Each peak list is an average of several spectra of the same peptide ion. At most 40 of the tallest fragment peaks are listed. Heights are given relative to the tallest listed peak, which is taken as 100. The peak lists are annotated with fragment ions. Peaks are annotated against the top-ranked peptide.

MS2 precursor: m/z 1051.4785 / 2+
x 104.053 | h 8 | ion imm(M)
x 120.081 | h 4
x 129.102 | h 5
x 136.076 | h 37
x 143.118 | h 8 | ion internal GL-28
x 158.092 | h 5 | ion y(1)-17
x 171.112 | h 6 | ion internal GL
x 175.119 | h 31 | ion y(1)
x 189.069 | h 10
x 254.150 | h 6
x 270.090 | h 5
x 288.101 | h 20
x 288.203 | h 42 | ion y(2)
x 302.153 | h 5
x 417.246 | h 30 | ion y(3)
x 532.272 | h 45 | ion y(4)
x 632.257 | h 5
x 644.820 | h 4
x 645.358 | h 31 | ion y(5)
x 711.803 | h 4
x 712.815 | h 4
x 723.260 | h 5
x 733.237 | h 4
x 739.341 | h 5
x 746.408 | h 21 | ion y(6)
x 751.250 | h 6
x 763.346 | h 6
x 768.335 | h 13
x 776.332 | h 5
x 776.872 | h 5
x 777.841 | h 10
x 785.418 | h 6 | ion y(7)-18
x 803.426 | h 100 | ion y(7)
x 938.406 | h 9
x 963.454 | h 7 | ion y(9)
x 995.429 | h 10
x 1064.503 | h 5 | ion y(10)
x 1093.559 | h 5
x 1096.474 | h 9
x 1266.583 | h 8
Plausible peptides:
1. M(+15.99)GGLRSCM(+15.99)GLTGCGTIDELR [fairly high, 90%]
Modified residues: oxidation on M1 and oxidation on M8 | Elemental formula: C82H144N26O30S4 | Backbone bonds with an ion: 9 of 19 | Organism: Escherichia coli | Residues whose order the peaks leave open: M1-L10, G12-C13

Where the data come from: The biological material was derived from Escherichia coli. Fragmentation type: HCD.